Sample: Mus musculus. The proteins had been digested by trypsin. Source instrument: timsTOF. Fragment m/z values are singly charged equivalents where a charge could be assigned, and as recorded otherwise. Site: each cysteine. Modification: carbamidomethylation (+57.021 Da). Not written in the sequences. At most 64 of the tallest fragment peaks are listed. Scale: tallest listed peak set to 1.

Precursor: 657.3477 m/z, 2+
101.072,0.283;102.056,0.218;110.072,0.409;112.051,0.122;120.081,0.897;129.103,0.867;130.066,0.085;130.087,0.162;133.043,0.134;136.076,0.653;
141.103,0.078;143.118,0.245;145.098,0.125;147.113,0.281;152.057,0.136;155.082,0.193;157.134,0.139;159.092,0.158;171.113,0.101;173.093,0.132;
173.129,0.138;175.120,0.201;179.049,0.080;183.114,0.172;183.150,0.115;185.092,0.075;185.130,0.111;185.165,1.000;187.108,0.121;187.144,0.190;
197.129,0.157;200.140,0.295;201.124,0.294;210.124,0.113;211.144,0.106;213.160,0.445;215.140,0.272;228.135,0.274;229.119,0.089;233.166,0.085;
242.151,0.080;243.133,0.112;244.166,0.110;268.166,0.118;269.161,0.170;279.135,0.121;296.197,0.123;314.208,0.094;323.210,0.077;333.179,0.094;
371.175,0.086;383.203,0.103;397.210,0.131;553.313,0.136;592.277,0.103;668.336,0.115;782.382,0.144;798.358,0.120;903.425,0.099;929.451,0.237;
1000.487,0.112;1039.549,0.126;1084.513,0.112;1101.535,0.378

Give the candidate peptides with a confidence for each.
VITAFNDGLNHL, probability 99%

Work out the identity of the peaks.
110.072,Imm-H
120.081,Imm-F
185.165,a2
213.160,b2
269.161,y2
296.197,b3-H2O
314.208,b3
383.203,y3
553.313,y5
668.336,y6
782.382,y7
929.451,y8
1000.487,y9
1084.513,y10-NH3
1101.535,y10

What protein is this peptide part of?
Hemoglobin subunit beta-1 (Hbb-b1, P02088), residues 68 to 79; it is shared, with other genes numbering 2.

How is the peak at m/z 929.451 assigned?
mz=929.451; ion=y8; description=the last 8 residues (FNDGLNHL), charge 1+

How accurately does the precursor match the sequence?
+2.5 ppm, based on a calculated m/z of 657.3461.